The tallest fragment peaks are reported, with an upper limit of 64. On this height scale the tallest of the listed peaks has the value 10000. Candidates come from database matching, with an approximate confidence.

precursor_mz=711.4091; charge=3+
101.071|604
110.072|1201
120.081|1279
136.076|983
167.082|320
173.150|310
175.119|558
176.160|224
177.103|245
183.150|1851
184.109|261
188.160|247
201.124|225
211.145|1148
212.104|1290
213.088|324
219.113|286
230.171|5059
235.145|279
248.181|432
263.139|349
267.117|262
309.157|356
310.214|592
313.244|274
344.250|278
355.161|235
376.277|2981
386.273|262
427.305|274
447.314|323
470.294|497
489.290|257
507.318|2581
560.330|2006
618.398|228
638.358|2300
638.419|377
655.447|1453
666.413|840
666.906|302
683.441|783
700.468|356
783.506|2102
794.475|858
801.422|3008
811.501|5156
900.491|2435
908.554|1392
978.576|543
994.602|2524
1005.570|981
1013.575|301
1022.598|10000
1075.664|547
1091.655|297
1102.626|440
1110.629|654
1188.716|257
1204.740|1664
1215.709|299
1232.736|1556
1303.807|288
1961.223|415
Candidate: (tmt)-RTPVQPNPIVYMMK(tmt)
Probability: 99%
Formula: C91[13C]8H164N22[15N]2O23S2
Precursor error: +0.1 ppm
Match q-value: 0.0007
Source protein: NADH dehydrogenase [ubiquinone] 1 beta subcomplex subunit 10 (NDUFB10, O96000)
Protein positions: 16-29
Organism: Homo sapiens
Measured neutral mass: 2131.205 Da
Order taken from the database: T2-V4
Peak identities: Q immonium 101.071 | Y immonium 136.076 | internal-PI-CO 183.150 | internal-PN-CO 184.109 | internal-PI 211.145 | internal-PN 212.104 | cleaved tag 230.171 | internal-VY-CO 235.145 | internal-VY 263.139 | internal-PNP 309.157 | internal-PIV 310.214 | y1 376.277 | b1 386.273 | b2-NH3 470.294 | y2 507.318 | b8^2+ 560.330 | y3 638.358 | a4 655.447 | b4 683.441 | a5 783.506 | b5-NH3 794.475 | y4 801.422 | b5 811.501 | y5 900.491 | b6 908.554 | a7 994.602 | b7-NH3 1005.570 | y6 1013.575 | b7 1022.598 | b8-NH3 1102.626 | y7 1110.629 | a9 1204.740 | b9-NH3 1215.709 | b9 1232.736

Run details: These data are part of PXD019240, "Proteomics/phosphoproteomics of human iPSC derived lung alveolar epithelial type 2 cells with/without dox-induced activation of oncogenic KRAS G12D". Organism of origin: Homo sapiens. Sample details: strain: iPSC line with NKX2-1 GFP and SFTPC tdTomato reporters; material: iPSC-derived alveolar epithelial type 2 cells; genotype: doxycycline-inducible KRAS G12D in AAVS1; extract: whole proteome; tmt mix: doxycycline vs vehicle. The peptides come from proteins digested with trypsin. The instrument in this experiment was Q Exactive HF-X. Fragment m/z values are singly charged equivalents where a charge could be assigned, and as recorded otherwise.